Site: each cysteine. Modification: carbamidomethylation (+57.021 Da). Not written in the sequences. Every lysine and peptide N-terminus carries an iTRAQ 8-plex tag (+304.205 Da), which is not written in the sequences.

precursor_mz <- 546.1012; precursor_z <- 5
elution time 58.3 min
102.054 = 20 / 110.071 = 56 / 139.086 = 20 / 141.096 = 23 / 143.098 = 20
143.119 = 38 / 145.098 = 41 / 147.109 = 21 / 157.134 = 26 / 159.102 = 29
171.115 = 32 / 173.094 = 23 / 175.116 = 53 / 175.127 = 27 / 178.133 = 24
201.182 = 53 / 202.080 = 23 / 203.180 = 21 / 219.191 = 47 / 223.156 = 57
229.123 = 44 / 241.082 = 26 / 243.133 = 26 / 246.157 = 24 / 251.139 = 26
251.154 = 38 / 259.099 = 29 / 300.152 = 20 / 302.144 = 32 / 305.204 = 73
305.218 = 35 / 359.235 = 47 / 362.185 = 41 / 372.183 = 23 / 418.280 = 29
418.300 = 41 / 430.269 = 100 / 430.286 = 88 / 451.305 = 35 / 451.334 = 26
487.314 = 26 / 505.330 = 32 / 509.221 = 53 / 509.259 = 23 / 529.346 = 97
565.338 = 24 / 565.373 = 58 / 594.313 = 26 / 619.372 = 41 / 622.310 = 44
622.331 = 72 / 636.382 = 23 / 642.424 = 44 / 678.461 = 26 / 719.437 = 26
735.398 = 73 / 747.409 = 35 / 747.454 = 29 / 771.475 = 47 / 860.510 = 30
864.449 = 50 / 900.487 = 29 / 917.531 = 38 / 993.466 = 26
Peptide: LSNQLGLEAAVEATAEFLNK [good]
Chemical formula: C107[13C]14H200N30[15N]2O38 | Calculated monoisotopic mass: 2725.5112 Da | Precursor error: -15.2 ppm | Intensity explained: 18% | Bond coverage: 9 of 19 | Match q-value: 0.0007 | Source protein: pyruvate decarboxylase (Ahy_A04g019093, A0A445DF95) | Precursor neutral mass: 2725.470 Da | Order not fixed by the main ion series: L7-F17
Peak assignments:
451.305	y1
565.373	y2
678.461	y3
418.300	b1
505.330	b2
619.372	b3
747.409	b4
860.510	b5
917.531	b6
487.314	b2-H2O
900.487	b6-NH3
719.437	a4
102.054	immonium E

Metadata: The biological material was derived from Arachis hypogaea. Recorded for this sample: run type: fraction series; material: shell; extract: high-pH reversed-phase peptide fraction; itraq channels: mixed treatment conditions. The digesting enzyme was trypsin. Measurements were performed with TripleTOF 5600 as the instrument.